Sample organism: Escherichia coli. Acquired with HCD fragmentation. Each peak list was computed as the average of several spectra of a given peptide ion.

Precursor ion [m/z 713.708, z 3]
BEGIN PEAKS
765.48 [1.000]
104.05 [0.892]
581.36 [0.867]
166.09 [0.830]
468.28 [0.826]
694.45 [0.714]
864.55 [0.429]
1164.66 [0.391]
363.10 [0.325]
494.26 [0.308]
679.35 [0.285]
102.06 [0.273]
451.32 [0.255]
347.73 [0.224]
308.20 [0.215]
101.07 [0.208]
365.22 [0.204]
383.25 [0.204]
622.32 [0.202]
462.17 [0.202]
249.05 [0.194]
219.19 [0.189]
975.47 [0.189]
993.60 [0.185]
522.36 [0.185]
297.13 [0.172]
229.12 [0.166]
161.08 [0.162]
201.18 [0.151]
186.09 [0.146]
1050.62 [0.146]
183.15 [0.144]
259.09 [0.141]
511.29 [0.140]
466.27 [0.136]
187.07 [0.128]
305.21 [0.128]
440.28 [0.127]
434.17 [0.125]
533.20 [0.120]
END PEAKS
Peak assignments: 166.09 y1, 297.13 y2, 975.47 y9, 468.28 b1, 581.36 b2, 694.45 b3, 765.48 b4, 864.55 b5, 993.60 b6, 1050.62 b7, 1164.66 b8, 440.28 a1, 186.09 int(QG), 187.07 int(EG), 229.12 int(VE), 308.20 int(PPL), 365.22 int(PPLG), 494.26 int(PPLGE), 622.32 int(PPLGEQ), 101.07 imm(Q), 102.06 imm(E), 104.05 imm(M), 305.21 intact tag
Proposed sequence: (+304.21)-YILAVEGNPPLGEQGMF 99%
Elemental formula: C91[13C]7H151N22[15N]O28S; Explained intensity: 73%; Organism: Escherichia coli; Residues whose order the peaks leave open: P9-G15